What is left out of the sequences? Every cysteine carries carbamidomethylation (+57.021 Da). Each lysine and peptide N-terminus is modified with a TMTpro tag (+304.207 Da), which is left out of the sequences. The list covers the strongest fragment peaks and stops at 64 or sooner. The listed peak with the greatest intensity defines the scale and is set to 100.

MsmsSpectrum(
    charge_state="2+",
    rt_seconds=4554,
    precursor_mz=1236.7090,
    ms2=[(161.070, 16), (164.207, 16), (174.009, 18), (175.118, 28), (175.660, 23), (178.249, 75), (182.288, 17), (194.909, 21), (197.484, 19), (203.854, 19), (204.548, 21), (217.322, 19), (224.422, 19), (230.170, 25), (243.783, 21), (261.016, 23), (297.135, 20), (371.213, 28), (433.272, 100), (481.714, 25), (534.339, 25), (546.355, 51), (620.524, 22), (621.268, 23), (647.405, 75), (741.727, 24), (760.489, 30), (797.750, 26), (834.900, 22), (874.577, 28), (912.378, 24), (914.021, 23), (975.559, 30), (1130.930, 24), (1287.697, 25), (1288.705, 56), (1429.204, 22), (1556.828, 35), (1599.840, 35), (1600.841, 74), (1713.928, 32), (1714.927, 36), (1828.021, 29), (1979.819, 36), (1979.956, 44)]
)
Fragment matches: 175.118 is y(1) +R, 534.339 is y(4) +FVL, 975.559 is y(9), 1287.697 is y(12) +PNT, 1599.840 is y(16), 433.272 is b(1) +Q, 546.355 is b(2) +L, 647.405 is b(3) +T, 760.489 is b(4) +L
Candidate sequences:
#1 QLTLLGGPTPNTGAALEFVLR: 90%
Mods: only the fixed ones | Chemical formula: C106[13C]7H187N27[15N]2O32 | Calculated monoisotopic mass: 2471.4072 Da | Precursor error: -1.5 ppm | Bonds covered: 9 of 20 | Protein match: Collagen alpha-3(VI) chain (COL6A3, P12111) | Location: 1097-1117 | Species: Homo sapiens | Precursor neutral mass: 2471.403 Da | Residues whose order the peaks leave open: G6-T9, P10-T12, G13-E17, F18-L20

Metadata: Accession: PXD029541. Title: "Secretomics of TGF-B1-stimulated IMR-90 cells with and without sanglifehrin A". Organism of origin: Homo sapiens. Cleaved with trypsin.